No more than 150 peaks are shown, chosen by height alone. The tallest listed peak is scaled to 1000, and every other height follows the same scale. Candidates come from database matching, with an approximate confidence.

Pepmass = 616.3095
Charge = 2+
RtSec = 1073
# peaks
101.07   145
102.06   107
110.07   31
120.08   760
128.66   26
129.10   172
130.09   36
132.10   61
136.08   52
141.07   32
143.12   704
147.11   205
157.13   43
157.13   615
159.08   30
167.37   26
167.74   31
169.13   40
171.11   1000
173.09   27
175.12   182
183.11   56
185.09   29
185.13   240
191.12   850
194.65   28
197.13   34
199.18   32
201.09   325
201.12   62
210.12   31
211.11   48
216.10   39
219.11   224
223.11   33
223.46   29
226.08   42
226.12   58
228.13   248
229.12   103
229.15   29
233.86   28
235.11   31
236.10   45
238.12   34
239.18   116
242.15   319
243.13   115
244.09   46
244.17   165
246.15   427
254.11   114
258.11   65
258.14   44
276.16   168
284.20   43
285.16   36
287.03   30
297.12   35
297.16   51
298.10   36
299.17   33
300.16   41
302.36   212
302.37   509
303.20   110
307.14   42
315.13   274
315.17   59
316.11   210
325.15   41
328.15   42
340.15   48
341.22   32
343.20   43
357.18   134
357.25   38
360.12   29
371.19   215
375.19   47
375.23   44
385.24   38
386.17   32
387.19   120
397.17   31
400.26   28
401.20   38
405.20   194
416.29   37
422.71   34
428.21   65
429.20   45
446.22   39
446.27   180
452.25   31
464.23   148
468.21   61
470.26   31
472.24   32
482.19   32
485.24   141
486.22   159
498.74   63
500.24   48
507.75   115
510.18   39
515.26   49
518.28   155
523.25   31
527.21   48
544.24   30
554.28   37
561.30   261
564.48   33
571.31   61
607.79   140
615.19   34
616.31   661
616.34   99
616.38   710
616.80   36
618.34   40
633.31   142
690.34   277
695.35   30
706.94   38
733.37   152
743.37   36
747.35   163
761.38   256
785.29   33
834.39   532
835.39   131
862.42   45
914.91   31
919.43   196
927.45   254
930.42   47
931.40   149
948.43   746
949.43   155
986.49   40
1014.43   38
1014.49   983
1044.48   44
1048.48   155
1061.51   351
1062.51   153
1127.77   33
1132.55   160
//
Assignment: VALNSNDIEEK
Chance of being right: 90%
Lower-ranked matches: none
PTMs: none
Formula: C51H86N14O21
Theoretical neutral mass: 1230.6092 Da
Error: -3.9 ppm
Cleavages seen: 10 of 10
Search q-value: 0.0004
Peptide ends: one end was not made by the enzyme
Residues whose order the peaks leave open: none
Marked peaks:
b2 171.11
y8 948.43
a2 143.12
parent^2+ 616.31
y7 834.39
y9 1061.51
y1 147.11
y3 405.20
y1-18 129.10
y2 276.16
y6 747.35
y10 1132.55
y4 518.28
y8 isotope 949.43
y9 isotope 1062.51
y8-17 931.40
y5 633.31
parent-17^2+ 607.79
y7 isotope 835.39
y3-18 387.19
E immonium 102.06
internal-LNS 315.17
internal-LNS-18 297.16
y8-18 930.42
y2-18 258.14
y9-17 1044.48
b3 284.20
y1-17 130.09
internal-ALN 299.17

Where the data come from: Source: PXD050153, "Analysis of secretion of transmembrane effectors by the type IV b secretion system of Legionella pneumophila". Taxon: Legionella pneumophila. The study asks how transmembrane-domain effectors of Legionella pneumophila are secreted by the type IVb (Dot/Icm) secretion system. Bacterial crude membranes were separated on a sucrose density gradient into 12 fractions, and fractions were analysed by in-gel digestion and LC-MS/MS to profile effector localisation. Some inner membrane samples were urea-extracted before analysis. The peptides result from digestion with trypsin. Tandem mass spectra were obtained on Q Exactive by means of HCD fragmentation.